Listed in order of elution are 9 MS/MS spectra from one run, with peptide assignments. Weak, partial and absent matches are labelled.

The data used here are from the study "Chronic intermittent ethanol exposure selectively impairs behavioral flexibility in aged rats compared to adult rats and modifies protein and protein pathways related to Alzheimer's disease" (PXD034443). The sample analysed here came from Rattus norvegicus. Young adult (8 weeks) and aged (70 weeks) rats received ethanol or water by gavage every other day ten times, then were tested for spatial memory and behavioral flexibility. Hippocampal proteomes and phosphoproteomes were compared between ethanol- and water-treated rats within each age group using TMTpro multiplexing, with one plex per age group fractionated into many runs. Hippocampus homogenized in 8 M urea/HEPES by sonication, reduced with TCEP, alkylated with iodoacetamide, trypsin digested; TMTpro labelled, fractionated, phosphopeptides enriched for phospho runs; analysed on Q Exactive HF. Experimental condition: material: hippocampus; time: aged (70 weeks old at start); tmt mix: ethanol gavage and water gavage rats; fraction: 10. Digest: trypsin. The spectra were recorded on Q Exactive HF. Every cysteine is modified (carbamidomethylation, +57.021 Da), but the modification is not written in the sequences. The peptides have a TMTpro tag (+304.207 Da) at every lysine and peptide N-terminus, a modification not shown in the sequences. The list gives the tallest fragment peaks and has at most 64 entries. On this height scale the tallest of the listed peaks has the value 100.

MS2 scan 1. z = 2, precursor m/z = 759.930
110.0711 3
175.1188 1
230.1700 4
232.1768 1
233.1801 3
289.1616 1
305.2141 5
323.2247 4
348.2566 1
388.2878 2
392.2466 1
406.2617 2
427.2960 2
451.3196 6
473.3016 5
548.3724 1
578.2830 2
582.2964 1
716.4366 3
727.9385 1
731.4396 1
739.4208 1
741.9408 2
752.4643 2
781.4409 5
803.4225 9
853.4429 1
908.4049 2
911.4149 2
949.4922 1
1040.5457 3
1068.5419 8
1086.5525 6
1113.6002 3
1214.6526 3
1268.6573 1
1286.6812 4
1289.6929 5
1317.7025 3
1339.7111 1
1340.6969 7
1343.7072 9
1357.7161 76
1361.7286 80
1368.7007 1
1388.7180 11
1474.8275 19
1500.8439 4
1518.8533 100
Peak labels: y1 (451.3196); y4 (716.4366); y5 (853.4429); y7 (1113.6002); b1 (406.2617); b4 (803.4225); b7 (1068.5419); a7 (1040.5457); parent (1518.8533); imm. H (110.0711); cleaved tag (305.2141)
First choice: TFLDAGHK plus a sodium ion in place of a proton (+21.982 Da), site not determined
Assignment confidence: 40%
Also possible: none of these - 60%

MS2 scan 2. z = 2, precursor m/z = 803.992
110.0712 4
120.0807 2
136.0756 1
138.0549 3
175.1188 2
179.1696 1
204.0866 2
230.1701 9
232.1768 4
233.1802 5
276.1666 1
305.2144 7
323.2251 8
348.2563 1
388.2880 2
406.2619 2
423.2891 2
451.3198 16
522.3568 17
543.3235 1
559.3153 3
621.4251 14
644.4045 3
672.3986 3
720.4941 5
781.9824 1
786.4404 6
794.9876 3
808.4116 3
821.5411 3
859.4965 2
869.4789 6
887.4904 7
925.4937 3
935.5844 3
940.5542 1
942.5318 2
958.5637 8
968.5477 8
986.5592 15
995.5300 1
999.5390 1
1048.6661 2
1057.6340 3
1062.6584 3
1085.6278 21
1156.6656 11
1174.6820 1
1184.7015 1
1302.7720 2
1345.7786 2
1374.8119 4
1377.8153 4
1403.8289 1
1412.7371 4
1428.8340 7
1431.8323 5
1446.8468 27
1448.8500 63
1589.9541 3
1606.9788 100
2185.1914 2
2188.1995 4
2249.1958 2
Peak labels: y1 (451.3198); y2 (522.3568); y3 (621.4251); y4 (720.4941); y5 (821.5411); y6 (935.5844); y7 (1048.6661); b1 (406.2619); b2 (559.3153); b3 (672.3986); b4 (786.4404); b5 (887.4904); b6 (986.5592); b7 (1085.6278); b8 (1156.6656); y8-NH3 (1184.7015); b5-H2O (869.4789); b6-H2O (968.5477); a3 (644.4045); a5 (859.4965); a6 (958.5637); a7 (1057.6340); parent-H2O^2 (794.9876); parent (1606.9788); imm. H (110.0712); cleaved tag (305.2144)
First choice: TH[Oxidation]INTVVAK
Assignment confidence: 90%
Modifications: oxidation on H2 | Share of listed intensity explained: 58% | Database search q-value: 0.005 | From protein: Reticulon-1 (Rtn1, Q64548) | Location: 756-764 | Species: Rattus norvegicus | Order taken from the database: none

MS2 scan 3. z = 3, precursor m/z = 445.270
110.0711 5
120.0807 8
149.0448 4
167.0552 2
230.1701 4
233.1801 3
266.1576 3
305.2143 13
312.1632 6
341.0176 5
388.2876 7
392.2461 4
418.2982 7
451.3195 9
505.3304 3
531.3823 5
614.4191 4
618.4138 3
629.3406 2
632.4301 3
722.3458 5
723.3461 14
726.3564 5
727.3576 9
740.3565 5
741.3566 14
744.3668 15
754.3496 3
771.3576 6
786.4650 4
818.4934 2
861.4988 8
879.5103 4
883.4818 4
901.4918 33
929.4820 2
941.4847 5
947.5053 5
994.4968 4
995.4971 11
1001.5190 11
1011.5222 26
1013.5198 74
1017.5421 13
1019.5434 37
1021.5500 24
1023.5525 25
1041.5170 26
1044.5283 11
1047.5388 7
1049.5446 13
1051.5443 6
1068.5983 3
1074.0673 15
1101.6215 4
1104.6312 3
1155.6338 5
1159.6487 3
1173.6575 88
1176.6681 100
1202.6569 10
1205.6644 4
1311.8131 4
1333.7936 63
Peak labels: no assignments
First choice: no reliable match

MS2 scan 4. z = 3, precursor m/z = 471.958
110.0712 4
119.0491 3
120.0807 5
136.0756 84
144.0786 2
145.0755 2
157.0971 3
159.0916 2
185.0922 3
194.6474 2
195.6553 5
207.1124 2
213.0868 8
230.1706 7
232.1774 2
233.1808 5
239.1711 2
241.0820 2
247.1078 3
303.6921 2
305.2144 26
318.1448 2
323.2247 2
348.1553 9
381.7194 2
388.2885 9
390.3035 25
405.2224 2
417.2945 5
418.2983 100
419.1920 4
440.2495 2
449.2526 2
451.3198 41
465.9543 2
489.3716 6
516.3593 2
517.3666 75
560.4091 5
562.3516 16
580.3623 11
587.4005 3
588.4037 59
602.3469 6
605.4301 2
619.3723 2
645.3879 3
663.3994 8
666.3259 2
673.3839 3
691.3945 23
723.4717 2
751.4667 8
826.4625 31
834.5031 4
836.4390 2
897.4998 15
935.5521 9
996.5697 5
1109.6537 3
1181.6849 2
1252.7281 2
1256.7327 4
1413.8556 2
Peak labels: y1 (451.3198); y2 (580.3623); y3 (663.3994); y4 (826.4625); y5 (897.4998); y5^2 (449.2526); y6 (996.5697); b1 (418.2983); b2 (517.3666); b3 (588.4037); b4 (751.4667); b5 (834.5031); y2-H2O (562.3516); y3-H2O (645.3879); y4-NH3^2 (405.2224); y5-H2O^2 (440.2495); a1 (390.3035); a2 (489.3716); a3 (560.4091); a4 (723.4717); parent-H2O^3 (465.9543); parent (1413.8556); int T[Dehydrated]E-CO (185.0922); int T[Dehydrated]E (213.0868); int YT[Dehydrated] (247.1078); int AYT[Dehydrated] (318.1448); imm. Y (136.0756); cleaved tag (305.2144)
First choice: IVAYT[Dehydrated]EK
Assignment confidence: 85%
Also possible: none of these - 15%
Modifications: dehydration on T5 | Share of listed intensity explained: 79% | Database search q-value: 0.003 | From protein: Protein disulfide-isomerase A3 (Pdia3, P11598) | Location: 219-225 | Species: Rattus norvegicus | Order taken from the database: none

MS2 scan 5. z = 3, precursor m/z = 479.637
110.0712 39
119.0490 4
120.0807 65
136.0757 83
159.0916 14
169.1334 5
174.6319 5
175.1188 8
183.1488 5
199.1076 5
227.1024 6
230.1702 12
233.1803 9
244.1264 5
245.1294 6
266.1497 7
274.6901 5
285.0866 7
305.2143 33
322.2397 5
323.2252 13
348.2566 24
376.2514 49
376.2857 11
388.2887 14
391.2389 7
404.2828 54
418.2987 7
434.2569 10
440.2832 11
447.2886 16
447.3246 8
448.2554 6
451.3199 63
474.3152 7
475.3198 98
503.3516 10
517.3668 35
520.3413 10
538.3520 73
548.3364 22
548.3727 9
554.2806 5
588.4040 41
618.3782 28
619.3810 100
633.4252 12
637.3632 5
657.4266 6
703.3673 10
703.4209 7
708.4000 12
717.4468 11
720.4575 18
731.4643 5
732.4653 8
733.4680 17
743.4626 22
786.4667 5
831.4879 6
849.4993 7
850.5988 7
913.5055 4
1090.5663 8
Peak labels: y1 (451.3199); y2 (538.3520); y4 (720.4575); y5 (849.4993); b1 (376.2514); b2 (475.3198); b3 (588.4040); b4 (717.4468); b5 (786.4667); y2-H2O (520.3413); y3-H2O (633.4252); y5-H2O (831.4879); a1 (348.2566); a2 (447.3246); cleaved tag (305.2143)
First choice: AVIES[Dehydrated]LSK
Assignment confidence: 80%
Also possible: none of these - 20%

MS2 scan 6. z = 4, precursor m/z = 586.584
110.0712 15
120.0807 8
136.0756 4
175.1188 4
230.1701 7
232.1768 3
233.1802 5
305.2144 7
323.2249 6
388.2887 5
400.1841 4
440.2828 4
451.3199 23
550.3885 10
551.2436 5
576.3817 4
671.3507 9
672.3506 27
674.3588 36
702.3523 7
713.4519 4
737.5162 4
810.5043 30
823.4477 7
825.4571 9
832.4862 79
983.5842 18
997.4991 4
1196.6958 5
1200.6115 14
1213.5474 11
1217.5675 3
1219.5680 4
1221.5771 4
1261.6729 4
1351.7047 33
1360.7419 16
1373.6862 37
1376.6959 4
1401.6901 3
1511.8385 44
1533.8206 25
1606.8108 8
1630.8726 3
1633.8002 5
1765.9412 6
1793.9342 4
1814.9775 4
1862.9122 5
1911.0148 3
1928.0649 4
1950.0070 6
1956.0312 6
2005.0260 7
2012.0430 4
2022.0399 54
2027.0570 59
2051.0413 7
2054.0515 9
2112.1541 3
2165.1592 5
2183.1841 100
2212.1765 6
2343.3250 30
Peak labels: y1 (451.3199); y2 (550.3885); y3 (713.4519); y4 (810.5043); y9 (1261.6729); y10 (1360.7419); y12 (1606.8108); b1 (737.5162); b3 (983.5842); b6 (1196.6958); b9 (1533.8206); b10 (1630.8726); b11 (1793.9342); a11 (1765.9412); parent (2343.3250); imm. Y (136.0756); cleaved tag (305.2144)
First choice: KMDVGGLSDPYVK and a sodium ion in place of a proton (+21.982 Da), position not fixed by the fragments
Assignment confidence: 90%

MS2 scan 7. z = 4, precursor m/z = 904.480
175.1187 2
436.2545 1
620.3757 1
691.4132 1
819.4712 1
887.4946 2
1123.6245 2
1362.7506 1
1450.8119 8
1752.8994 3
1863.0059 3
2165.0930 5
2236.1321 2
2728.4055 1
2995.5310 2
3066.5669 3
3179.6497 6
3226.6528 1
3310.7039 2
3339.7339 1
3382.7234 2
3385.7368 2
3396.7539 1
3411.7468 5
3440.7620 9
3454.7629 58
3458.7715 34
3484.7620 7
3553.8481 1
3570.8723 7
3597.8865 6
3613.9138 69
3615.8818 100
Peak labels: no assignments
First choice: none found

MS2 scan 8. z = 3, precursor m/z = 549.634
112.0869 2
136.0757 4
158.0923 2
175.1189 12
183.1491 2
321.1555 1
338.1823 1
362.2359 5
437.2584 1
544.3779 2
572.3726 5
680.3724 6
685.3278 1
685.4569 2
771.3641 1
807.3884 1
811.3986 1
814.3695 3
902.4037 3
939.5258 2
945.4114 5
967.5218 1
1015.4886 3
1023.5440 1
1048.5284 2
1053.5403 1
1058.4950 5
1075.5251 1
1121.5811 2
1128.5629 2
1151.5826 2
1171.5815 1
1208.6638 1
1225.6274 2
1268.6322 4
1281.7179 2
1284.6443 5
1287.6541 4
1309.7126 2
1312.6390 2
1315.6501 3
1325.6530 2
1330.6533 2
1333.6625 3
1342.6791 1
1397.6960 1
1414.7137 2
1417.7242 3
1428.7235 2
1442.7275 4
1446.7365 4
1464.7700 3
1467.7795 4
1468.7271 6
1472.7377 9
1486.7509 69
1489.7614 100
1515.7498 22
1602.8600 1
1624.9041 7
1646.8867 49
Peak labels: y1 (175.1189); y2 (338.1823); y5 (680.3724); y8 (1075.5251); b1 (362.2359); b3 (572.3726); b4 (685.4569); b6 (967.5218); b8 (1208.6638); b9 (1309.7126); y1-NH3 (158.0923); y2-NH3 (321.1555); y6-NH3 (814.3695); y7-NH3 (945.4114); y8-NH3 (1058.4950); y9-NH3 (1171.5815); y10-NH3 (1268.6322); a3 (544.3779); a6 (939.5258); a9 (1281.7179); parent (1646.8867); imm. R-NH3 (112.0869); imm. Y (136.0757)
First choice: GPILMELQTYR, carrying a sodium ion in place of a proton (+21.982 Da) at an undetermined site
Assignment confidence: 90%

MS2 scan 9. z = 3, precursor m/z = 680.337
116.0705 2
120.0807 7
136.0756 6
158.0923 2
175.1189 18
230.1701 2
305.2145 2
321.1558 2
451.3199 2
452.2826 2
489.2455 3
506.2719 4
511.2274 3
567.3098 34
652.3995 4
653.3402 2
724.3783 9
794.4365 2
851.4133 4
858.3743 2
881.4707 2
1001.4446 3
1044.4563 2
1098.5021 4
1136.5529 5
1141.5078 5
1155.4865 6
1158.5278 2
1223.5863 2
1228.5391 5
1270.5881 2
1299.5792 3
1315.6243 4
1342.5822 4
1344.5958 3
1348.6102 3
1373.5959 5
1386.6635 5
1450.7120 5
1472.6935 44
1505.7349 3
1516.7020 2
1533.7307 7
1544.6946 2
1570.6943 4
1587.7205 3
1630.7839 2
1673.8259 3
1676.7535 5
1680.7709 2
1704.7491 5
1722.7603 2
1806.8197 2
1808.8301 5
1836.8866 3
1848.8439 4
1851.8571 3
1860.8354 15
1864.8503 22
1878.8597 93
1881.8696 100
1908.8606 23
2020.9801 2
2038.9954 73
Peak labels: y1 (175.1189); y4 (506.2719); y5 (653.3402); y6 (724.3783); y9 (1158.5278); y12 (1472.6935); y13 (1587.7205); b1 (452.2826); b2 (567.3098); b4 (794.4365); b5 (881.4707); b8 (1315.6243); b9 (1386.6635); b10 (1533.7307); b11 (1630.7839); y1-NH3 (158.0923); y2-NH3 (321.1558); y4-NH3 (489.2455); y7-NH3 (858.3743); y8-NH3 (1044.4563); y9-NH3 (1141.5078); y10-NH3 (1228.5391); y11-NH3 (1342.5822); y13-NH3 (1570.6943); b10-NH3 (1516.7020); a3 (652.3995); a10 (1505.7349); parent (2038.9954); imm. F (120.0807); imm. Y (136.0756); cleaved tag (305.2145)
First choice: FDLNSPWEAFPAYR plus a sodium ion in place of a proton (+21.982 Da), site not determined
Assignment confidence: 90%
From protein: NADH dehydrogenase [ubiquinone] iron-sulfur protein 3, mitochondrial (Ndufs3, D3ZG43) | Location: 314-327 | Species: Rattus norvegicus